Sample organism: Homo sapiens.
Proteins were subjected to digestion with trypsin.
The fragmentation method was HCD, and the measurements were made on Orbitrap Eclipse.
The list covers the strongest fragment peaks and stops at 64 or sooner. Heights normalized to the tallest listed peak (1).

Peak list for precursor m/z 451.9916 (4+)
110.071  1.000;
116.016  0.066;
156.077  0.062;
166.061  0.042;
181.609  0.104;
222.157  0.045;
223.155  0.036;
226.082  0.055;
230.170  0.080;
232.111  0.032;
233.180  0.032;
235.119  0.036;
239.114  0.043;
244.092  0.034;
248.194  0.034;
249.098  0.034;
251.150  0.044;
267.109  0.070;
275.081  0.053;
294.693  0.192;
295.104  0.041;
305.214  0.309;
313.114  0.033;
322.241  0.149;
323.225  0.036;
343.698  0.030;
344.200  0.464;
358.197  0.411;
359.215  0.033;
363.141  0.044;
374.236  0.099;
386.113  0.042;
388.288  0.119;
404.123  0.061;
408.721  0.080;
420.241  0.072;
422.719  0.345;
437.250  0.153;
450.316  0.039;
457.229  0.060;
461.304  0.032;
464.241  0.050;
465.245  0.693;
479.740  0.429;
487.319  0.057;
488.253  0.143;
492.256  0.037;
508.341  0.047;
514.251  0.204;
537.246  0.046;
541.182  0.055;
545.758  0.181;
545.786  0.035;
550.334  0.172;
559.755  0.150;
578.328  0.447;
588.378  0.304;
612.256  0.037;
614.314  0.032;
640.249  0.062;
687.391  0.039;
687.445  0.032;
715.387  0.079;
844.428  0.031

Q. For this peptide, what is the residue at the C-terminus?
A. Lysine, i.e. K.

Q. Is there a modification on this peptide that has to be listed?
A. Yes, it carries a TMTpro tag on the N-terminus, carbamidomethylation on C1, carbamidomethylation on C6 and a TMTpro tag on K9.

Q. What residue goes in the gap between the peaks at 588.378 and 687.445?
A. The difference is 99.067, which corresponds to valine (V), residue mass 99.068.

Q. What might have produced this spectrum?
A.
- [TMTpro]-C[Carbamidomethyl]LHENC[Carbamidomethyl]VHK[TMTpro] (99%)

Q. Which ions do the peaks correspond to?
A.
588.378 y(2)
294.693 y(2)++
687.445 y(3)
545.786 y(6)++
614.314 y(7)++
465.245 b(1)
578.328 b(2)
715.387 b(3)
358.197 b(3)++
844.428 b(4)
422.719 b(4)++
479.740 b(5)++
559.755 b(6)++
437.250 a(1)
550.334 a(2)
687.391 a(3)
223.155 int LH-CO
226.082 int EN-H2O
239.114 int HE-CO
244.092 int EN
249.098 int HE-H2O
251.150 int LH
267.109 int HE
275.081 int NC[Carbamidomethyl]
386.113 int ENC[Carbamidomethyl]-H2O
404.123 int ENC[Carbamidomethyl]
541.182 int HENC[Carbamidomethyl]
110.071 immonium H
305.214 tag ion

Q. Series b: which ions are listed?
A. b1, b2, b3, b4, b5 and b6.

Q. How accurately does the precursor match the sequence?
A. The error is +0.2 ppm, given a calculated m/z of 451.9915.